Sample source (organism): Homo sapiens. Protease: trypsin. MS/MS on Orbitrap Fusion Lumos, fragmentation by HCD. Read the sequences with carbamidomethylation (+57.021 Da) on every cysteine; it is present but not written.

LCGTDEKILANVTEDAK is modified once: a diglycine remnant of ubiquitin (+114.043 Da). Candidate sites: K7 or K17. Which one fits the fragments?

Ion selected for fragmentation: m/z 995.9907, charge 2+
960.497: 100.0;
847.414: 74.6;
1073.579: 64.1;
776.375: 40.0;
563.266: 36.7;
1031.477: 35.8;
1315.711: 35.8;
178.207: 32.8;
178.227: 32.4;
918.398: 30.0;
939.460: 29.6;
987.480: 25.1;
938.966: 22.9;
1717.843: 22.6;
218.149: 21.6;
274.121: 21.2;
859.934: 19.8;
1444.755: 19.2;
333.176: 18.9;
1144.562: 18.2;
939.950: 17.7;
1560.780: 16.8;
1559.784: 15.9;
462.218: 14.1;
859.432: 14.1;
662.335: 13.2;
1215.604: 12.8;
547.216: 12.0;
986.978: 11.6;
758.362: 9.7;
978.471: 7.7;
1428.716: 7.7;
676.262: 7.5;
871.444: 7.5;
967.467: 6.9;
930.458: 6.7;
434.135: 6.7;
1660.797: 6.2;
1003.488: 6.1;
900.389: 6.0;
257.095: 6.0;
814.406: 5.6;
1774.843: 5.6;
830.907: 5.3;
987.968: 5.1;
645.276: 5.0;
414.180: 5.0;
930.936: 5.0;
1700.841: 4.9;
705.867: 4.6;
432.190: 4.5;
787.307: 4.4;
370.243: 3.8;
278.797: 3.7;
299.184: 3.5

Modification at K7 explains y8 at 847.414, y9 at 960.497 and y10 at 1073.579; modification at K17 does not. The modification sits at K7, so the peptide is LCGTDEK[+114.0429]ILANVTEDAK.

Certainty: near certain, 99%
Assignments: 218.149 y2, 333.176 y3, 462.218 y4, 563.266 y5, 662.335 y6, 776.375 y7, 847.414 y8, 960.497 y9, 1073.579 y10, 1315.711 y11, 1444.755 y12, 1559.784 y13, 1717.843 y15, 859.432 y15++, 274.121 b2, 432.190 b4, 547.216 b5, 676.262 b6, 918.398 b7, 1031.477 b8, 1144.562 b9, 1215.604 b10, 1428.716 b12, 758.362 y7-H2O, 1700.841 y15-NH3, 930.936 y16-NH3++, 414.180 b4-H2O, 900.389 b7-H2O, 1003.488 a8, 986.978 parent-H2O++, 987.480 parent-NH3++, 434.135 int(CGTD), 859.934 y15++ M+1, 1560.780 y13 M+1